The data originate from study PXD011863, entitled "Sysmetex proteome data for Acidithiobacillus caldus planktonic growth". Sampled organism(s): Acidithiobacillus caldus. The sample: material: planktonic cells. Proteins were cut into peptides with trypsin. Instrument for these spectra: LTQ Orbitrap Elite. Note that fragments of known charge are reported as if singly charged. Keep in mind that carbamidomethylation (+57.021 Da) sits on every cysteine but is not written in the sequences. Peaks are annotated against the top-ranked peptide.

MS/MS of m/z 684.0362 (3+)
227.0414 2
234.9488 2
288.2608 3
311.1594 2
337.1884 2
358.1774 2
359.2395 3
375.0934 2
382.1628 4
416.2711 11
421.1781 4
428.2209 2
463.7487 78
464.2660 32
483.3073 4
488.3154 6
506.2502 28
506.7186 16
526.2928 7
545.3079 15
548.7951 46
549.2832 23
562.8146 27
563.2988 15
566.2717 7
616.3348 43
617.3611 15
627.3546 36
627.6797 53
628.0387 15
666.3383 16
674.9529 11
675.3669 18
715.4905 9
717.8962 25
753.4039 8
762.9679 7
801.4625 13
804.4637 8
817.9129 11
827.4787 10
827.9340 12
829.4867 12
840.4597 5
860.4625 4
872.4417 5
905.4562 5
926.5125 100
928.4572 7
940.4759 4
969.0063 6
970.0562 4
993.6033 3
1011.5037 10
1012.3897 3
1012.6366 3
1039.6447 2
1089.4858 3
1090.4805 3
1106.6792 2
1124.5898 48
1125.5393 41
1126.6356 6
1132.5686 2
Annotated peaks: y3 (359.2395), y4 (416.2711), y5 (545.3079), y6 (616.3348), y9 (926.5125), y9^2 (463.7487), y15^2 (827.4787), y17^2 (940.4759), y18^2 (969.0063), b9 (1011.5037), b9^2 (506.2502), b10 (1124.5898), b10^2 (562.8146), b13^2 (717.8962), b14^2 (753.4039), b15^2 (817.9129)
Possible identities:
1) LGPEEITRDIPNVAEGALR, firm
Theoretical neutral mass: 2049.0855 Da; Precursor mass error: +0.6 ppm; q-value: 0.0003; Residues whose order the peaks leave open: P3-E4, E5-D9, P11-V13, A17-R19